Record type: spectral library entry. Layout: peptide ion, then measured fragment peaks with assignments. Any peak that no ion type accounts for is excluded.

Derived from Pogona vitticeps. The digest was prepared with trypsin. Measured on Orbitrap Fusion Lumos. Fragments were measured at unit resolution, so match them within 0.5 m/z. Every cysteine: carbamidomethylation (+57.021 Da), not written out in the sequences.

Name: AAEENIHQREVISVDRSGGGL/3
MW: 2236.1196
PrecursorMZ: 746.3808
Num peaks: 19
589.77 19 b10 2+
639.62 75 b11 2+
656.36 18 y18 3+
661.51 18 y7
673.27 27 y13 2+
696.16 41 b12 2+
699.29 44 y19 3+
737.01 56 y14 2+
760.41 23 y8
765.39 19 b7
805.71 100 y15 2+
847.47 71 y9
862.17 38 y16 2+
918.89 27 y17 2+
960.55 64 y10
983.73 70 y18 2+
1048.28 74 y19 2+
1059.56 17 y11
1083.67 17 y20 2+
Estimated confidence: 0.99